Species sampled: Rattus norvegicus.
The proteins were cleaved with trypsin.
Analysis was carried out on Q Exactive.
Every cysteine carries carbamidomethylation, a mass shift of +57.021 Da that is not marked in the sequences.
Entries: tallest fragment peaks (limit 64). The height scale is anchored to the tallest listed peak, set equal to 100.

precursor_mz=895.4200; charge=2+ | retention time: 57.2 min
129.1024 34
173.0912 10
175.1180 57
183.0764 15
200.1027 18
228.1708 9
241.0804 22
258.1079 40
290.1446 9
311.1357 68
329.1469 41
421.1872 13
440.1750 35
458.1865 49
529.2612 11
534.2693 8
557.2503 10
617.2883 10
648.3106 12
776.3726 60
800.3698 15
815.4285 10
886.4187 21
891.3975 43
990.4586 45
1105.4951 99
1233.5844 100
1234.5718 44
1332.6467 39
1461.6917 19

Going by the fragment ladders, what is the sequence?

Precursor m/z 895.4200, charge 2+, neutral mass 1788.825 Da.

We read the y series from the C-terminus, starting from water plus a proton (19.018):
y1 175.1180: +156.1002 = R
y2 290.1446: +115.0266 = D
y3 421.1872: +131.0426 = M
y4 534.2693: +113.0821 = L/I
y5 648.3106: +114.0413 = N
y6 776.3726: +128.0620 = Q
y7 891.3975: +115.0249 = D
y8 990.4586: +99.0611 = V
y9 1105.4951: +115.0365 = D
y10 1233.5844: +128.0893 = K
y11 1332.6467: +99.0623 = V
y12 1461.6917: +129.0450 = E
Whole peptide (MH+) minus the last y ion: 328.14 = residues not identified by this step

b series (read from the N-terminus; start 1.007, a proton):
b(n) 329.1469: +328.1396 = residues not identified by this step
b(n) 458.1865: +129.0396 = E
b(n) 557.2503: +99.0638 = V
b(n) 800.3698: +243.1195 = a gap that may be D + K, or G + W, or R + S (this step gives no order)

The steps fix {328.1396}EVKDVDQNLMDR, where a mass stands for residues that they leave open. Read L as L or I.

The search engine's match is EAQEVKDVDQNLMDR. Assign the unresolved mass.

EAQ accounts for the 328.1396 gap (calc. 328.138).
The peptide's calculated mass is 1788.831 Da.

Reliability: confident
Peak assignments:
a2 173.09
y1 175.12
b2-H2O 183.08
int(AQ) 200.10
int(VK) 228.17
int(QE) 258.11
y2 290.14
b3-H2O 311.14
b3 329.15
y3 421.19
b4-H2O 440.18
b4 458.19
a5 529.26
y4 534.27
b5 557.25
y10^2 617.29
y5 648.31
y6 776.37
b7 800.37
precursor-H2O^2 886.42
y7 891.40
y8 990.46
y9 1105.50
y10 1233.58
y11 1332.65
y12 1461.69